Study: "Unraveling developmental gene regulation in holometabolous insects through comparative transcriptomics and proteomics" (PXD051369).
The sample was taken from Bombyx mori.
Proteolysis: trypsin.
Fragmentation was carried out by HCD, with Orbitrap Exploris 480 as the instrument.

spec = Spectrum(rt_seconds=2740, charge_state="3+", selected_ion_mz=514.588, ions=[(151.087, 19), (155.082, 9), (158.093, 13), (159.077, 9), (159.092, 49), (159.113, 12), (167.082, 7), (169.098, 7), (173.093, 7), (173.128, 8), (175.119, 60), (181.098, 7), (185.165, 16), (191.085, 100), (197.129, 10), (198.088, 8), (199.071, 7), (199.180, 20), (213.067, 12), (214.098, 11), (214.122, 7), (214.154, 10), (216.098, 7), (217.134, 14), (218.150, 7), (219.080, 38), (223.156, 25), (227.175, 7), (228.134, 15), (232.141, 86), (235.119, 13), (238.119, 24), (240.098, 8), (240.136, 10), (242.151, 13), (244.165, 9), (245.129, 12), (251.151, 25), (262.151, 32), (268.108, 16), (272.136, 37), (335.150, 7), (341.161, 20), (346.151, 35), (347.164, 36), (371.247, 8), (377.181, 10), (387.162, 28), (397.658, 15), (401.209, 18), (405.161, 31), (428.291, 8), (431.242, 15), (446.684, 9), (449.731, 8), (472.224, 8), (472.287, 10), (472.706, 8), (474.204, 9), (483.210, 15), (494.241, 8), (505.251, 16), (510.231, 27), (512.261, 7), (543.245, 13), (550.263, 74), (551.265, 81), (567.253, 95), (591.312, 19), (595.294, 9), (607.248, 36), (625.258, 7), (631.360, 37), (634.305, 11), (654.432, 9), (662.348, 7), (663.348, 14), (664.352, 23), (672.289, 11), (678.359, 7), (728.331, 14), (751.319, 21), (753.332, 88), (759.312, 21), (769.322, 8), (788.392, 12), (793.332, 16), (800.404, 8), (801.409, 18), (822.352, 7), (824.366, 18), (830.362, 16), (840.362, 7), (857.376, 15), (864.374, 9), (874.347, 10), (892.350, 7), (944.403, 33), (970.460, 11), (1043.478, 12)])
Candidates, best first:
#1 ASVQLVNASEAHC[+57.0215]R (confidence 0.90)
PTMs: carbamidomethylation on C13
Matched intensity: 11%
Backbone bonds with an ion: 9 of 13
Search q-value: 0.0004
Protein's organism: Bombyx mori
Precursor neutral mass: 1540.742 Da
Identified fragments: 175.119 is y1 | 335.150 is y2 | 543.245 is y4 | 672.289 is y5 | 759.312 is y6 | 830.362 is y7 | 944.403 is y8 | 472.706 is y8 2+ | 1043.478 is y9 | 159.077 is b2 | 158.093 is y1-NH3 | 634.305 is y11-NH3 2+ | 240.136 is b3-H2O